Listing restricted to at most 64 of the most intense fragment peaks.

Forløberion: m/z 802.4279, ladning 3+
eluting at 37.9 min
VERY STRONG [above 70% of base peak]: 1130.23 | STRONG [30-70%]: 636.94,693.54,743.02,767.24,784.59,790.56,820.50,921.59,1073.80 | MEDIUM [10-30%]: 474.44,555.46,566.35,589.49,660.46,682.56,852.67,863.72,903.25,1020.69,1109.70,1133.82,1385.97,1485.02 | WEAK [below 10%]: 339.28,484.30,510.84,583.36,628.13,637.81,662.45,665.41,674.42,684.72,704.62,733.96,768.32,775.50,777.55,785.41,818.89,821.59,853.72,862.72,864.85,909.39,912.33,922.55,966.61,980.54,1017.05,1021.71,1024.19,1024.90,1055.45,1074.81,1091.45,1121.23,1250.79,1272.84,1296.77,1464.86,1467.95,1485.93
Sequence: QQVQVVGLQEYLVTC[Carbamidomethyl]ADDVIK (confident, 99%)
PTMs: carbamidomethylation on C15; Elemental formula: C105H173N27O35S; Theoretical neutral mass: 2404.2308 Da; Mass error: +12.9 ppm; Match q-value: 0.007; From protein: Kinesin-like protein KIF2C (Kif2c, Q922S8); Measured neutral mass: 2404.262 Da; Order not shown by the fragments: Q1-Q4, G7-L8, Q9-E10
Assignments: y4 474.44, y5 589.49, y6 660.46, y7 820.50, y8 921.59, y9 1020.69, y9(2+) 510.84, y10 1133.82, y11 1296.77, y13(2+) 777.55, y15(2+) 862.72, y16(2+) 912.33, b4 484.30, b5 583.36, b6 682.56, b8 852.67, b10 1109.70, b11 1272.84, b11(2+) 636.94, b12 1385.97, b12(2+) 693.54, b13 1485.02, b13(2+) 743.02, b17(2+) 966.61, b18(2+) 1024.19, b19(2+) 1073.80, b20(2+) 1130.23, y12-H2O(2+) 704.62, y16-H2O(2+) 903.25, b3-NH3 339.28, b11-H2O(2+) 628.13, b12-H2O(2+) 684.72, b13-NH3 1467.95, b14-H2O(2+) 784.59, b20-H2O(2+) 1121.23, b10(2+) or a5 555.46, y7 isotope 821.59, y8 isotope 922.55, y9 isotope 1021.71, b13 isotope 1485.93

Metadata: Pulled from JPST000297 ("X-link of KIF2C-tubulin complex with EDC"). Organisms in this study: Sus scrofa and Mus musculus. Sample details: material: purified KIF2C-tubulin complex; treatment: crosslinked with EDC; extract: tryptic digest. The proteins underwent trypsin digestion. Peptides were fragmented with CID and the spectra were recorded on LTQ Orbitrap. Fragment masses are of low resolution, good to about 0.5 m/z.